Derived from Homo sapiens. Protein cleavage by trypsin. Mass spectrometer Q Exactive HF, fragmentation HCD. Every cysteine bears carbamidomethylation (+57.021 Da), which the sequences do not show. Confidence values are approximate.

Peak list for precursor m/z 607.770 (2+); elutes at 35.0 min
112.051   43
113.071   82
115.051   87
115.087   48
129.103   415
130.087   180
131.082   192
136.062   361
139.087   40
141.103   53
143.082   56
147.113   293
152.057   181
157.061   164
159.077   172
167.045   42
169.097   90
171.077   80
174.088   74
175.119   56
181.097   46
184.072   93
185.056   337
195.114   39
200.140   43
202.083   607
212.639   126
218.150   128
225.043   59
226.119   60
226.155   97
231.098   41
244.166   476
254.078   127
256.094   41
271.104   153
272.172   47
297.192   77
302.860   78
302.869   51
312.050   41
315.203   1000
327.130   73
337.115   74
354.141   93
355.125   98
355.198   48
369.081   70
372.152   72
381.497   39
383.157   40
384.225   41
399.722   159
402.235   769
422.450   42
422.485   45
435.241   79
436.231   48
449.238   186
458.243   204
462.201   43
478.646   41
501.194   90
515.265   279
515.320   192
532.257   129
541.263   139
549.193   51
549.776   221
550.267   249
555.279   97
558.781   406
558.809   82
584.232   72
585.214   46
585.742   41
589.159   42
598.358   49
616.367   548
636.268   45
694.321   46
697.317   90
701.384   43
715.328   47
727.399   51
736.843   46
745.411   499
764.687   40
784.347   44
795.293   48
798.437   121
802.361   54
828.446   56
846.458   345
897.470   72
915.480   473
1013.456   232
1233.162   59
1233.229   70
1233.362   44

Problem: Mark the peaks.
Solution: 147.113 -> y1, 218.150 -> y2, 315.203 -> y3, 402.235 -> y4, 515.320 -> y5, 616.367 -> y6, 745.411 -> y7, 846.458 -> y8, 1013.456 -> y9, 202.083 -> b2, 369.081 -> b3, 129.103 -> y1-H2O, 130.087 -> y1-NH3, 200.140 -> y2-H2O, 297.192 -> y3-H2O, 384.225 -> y4-H2O, 598.358 -> y6-H2O, 727.399 -> y7-H2O, 828.446 -> y8-H2O, 915.480 -> y9-H3PO4, 458.243 -> y9-H3PO4++, 515.265 -> y10-H3PO4++, 184.072 -> b2-H2O, 185.056 -> b2-NH3, 271.104 -> b3-H3PO4, 372.152 -> b4-H3PO4, 501.194 -> b5-H3PO4, 715.328 -> b7-H3PO4, 795.293 -> b7-H2O, 802.361 -> b8-H3PO4, 174.088 -> a2, 558.781 -> precursor-H3PO4++, 141.103 -> int(PA-CO), 169.097 -> int(PA), 231.098 -> int(TE)

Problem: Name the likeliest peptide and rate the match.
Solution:
1) SNS(+79.97)TETLSPAK	0.99